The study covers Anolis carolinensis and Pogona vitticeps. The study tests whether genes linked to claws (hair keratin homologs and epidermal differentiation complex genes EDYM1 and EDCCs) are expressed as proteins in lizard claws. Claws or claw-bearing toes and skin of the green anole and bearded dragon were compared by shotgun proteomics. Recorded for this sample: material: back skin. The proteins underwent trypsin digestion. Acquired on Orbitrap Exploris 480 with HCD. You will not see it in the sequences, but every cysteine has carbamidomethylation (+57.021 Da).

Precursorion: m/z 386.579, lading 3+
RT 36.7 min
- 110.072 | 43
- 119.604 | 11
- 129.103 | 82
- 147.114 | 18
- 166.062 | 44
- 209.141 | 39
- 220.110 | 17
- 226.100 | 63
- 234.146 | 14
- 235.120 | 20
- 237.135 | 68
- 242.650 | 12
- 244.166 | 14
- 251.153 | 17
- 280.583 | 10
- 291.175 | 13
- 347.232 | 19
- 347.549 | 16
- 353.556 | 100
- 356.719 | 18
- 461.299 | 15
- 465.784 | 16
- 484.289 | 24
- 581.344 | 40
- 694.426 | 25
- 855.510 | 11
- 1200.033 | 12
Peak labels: 353.556 -> y9^3 | 129.103 -> y1-18 | 237.135 -> b2 | 110.072 -> H immonium | 581.344 -> y5 | 209.141 -> a2 | 694.426 -> y6 | 484.289 -> y4 | 235.120 -> PH internal | 347.232 -> y3 | 147.114 -> y1 | 251.153 -> HL internal | 461.299 -> y8^2 | 234.146 -> y2 | 291.175 -> y5^2 | 242.650 -> y4^2
Putative IDs:
#1 VHVKLPHLSK | high
PTMs: none; Monoisotopic mass: 1156.7081 Da; Share of listed intensity explained: 70%